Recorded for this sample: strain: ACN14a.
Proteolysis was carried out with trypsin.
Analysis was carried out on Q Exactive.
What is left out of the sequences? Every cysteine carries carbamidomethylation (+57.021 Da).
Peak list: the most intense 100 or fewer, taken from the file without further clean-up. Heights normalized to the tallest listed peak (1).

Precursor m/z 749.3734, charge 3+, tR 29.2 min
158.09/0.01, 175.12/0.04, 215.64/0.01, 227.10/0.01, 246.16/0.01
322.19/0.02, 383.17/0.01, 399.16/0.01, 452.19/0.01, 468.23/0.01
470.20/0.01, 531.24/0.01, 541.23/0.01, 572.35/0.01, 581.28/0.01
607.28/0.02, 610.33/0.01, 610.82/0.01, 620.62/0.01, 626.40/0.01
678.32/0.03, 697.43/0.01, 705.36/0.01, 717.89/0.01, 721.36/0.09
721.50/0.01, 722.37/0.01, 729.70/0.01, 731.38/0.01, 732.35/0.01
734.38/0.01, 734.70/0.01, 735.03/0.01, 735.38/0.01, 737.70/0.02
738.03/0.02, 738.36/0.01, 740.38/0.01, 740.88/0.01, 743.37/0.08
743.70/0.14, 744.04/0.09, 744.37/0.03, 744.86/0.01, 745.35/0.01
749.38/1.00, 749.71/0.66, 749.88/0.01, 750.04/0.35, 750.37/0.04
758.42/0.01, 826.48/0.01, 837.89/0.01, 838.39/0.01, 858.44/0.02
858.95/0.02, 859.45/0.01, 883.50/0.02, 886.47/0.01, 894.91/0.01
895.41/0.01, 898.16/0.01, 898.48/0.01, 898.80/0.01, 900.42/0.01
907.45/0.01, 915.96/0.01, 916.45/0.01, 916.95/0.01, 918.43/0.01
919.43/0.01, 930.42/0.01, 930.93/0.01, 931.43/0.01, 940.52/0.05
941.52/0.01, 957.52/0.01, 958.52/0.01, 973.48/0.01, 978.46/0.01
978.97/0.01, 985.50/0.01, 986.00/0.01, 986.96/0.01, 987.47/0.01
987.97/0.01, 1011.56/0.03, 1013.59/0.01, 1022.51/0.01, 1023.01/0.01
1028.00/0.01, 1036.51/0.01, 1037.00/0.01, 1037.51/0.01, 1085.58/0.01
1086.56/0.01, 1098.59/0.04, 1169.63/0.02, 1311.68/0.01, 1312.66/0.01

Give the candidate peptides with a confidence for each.
QMRDTFRPEQAQGENALVR 99%

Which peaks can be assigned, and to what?
y1 175.12
y5 572.35
y7 758.42
y8 886.47
y9 957.52
y10 1085.58
y12 1311.68
y13^2 734.38
y15^2 858.44
y16^2 915.96
b4 531.24
b7^2 468.23
b9^2 581.28
b12^2 744.86
b14^2 837.89
b15^2 894.91
b16^2 930.42
b17^2 986.96
b18^2 1036.51
y1-NH3 158.09
y16-NH3^2 907.45
y17-NH3^2 985.50
b7-NH3 918.43
b17-NH3^2 978.46
b18-NH3^2 1028.00
precursor-H2O^3 743.37
precursor-NH3^3 743.70
precursor^3 749.38
int PE 227.10
precursor-NH3^3+i 744.04
precursor-NH3^3+2i 744.37
b12^2+i 745.35
precursor^3+i 749.71
precursor^3+2i 750.04
y15^2+i 858.95
y15^2+2i 859.45
b15^2+i 895.41
b7-NH3+i 919.43
b16^2+i 930.93
b16^2+2i 931.43
y9+i 958.52
y17-NH3^2+i 986.00
b17^2+i 987.47
b17^2+2i 987.97
Probably mixed in: GSGGAASAGGEAPALVAR/2 at m/z 749.88, with y2 246.16, y6 626.40, y7 697.43, y8 826.48, y9 883.50, y10 940.52, y11 1011.56, y12 1098.59, y13 1169.63